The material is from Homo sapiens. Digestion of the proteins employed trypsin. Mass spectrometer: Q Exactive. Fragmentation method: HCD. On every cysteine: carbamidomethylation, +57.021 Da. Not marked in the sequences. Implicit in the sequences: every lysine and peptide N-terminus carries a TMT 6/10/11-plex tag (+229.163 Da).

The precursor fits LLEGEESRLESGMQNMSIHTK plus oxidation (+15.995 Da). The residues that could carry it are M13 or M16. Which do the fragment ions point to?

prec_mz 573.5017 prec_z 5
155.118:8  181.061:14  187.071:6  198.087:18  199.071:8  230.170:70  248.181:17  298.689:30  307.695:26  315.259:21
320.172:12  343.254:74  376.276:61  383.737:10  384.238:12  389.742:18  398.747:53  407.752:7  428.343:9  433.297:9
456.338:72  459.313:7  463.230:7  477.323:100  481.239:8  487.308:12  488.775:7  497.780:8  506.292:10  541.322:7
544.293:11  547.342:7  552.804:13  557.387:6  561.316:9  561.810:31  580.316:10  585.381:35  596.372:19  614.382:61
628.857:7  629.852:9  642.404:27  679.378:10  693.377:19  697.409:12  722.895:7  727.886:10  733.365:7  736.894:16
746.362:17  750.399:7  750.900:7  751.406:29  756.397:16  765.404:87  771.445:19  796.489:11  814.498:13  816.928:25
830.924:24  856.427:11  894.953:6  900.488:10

The modified residue is M16: LLEGEESRLESGMQNM[Oxidation]SIHTK. The observation of b13 2+ at 830.924 and b14 2+ at 894.953 is consistent with M16 and inconsistent with M13.

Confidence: 98%
Assigned peaks: y1 = 376.276 | y2 = 477.323 | y3 = 614.382 | y3 2+ = 307.695 | y5 = 814.498 | y5 2+ = 407.752 | b1 = 343.254 | b2 = 456.338 | b3 = 585.381 | b4 = 642.404 | b5 = 771.445 | b6 = 900.488 | b9 2+ = 628.857 | b10 2+ = 693.377 | b11 2+ = 736.894 | b12 2+ = 765.404 | b13 2+ = 830.924 | b14 2+ = 894.953 | y2-H2O = 459.313 | y3-H2O = 596.372 | y3-H2O 2+ = 298.689 | y5-H2O = 796.489 | y5-H2O 2+ = 398.747 | b11-H2O 2+ = 727.886 | b12-H2O 2+ = 756.397 | a1 = 315.259 | a2 = 428.343 | a3 = 557.387 | internal-EG = 187.071 | intact tag = 230.170